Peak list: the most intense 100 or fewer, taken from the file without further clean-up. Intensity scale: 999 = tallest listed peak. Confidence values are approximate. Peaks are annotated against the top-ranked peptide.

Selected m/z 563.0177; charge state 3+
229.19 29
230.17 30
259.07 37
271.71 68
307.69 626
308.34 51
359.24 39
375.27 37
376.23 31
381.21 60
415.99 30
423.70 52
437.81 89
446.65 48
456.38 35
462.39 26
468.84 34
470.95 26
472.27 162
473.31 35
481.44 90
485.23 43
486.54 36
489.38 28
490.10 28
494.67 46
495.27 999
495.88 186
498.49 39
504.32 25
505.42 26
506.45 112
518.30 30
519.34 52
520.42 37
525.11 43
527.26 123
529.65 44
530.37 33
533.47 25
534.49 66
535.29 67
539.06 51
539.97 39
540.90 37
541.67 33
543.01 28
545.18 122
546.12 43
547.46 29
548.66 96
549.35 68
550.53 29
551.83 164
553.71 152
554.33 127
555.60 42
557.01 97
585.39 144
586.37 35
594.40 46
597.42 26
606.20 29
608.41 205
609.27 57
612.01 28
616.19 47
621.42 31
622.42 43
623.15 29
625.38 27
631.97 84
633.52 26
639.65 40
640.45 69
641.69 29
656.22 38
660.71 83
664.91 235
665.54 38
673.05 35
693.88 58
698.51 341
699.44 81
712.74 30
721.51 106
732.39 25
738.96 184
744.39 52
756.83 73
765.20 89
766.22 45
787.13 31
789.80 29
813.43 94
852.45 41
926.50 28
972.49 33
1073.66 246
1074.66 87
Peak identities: b3 2+ (307.69); y3 (359.24); b5 2+ (437.81); y4 (472.27); y4 isotope (473.31); b6 2+ (495.27); b7 2+ (551.83); precursor-H2O 3+ (557.01); y5 (585.39); b8 2+ (608.41); b9 2+ (664.91); y6 (698.51); y6 isotope (699.44); b10 2+ (721.51); b4-NH3 (744.39); y7 (813.43); y8 (926.50); y9 (1073.66); y9 isotope (1074.66)
Ranking:
* (tmt)-RLDFLDILLLAR (secure)
Modified residues: a TMT 6/10/11-plex tag on the N-terminus
Elemental formula: C76[13C]4H136N19[15N]O19
Precursor mass error: -4.9 ppm
Intensity explained: 48%
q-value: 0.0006
Neutral mass: 1686.031 Da

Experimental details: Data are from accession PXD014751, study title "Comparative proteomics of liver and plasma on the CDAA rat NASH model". Sampled organism(s): Rattus norvegicus. Sample details: strain: Han Wistar (RjHan:WI); time: 12 weeks on diet; diet: CDAA and CSAA animals mixed in one TMT plex. Proteins were proteolysed with trypsin. Run on Orbitrap Fusion Lumos, fragmented with CID. Expect fragment mass errors of up to 0.5 m/z.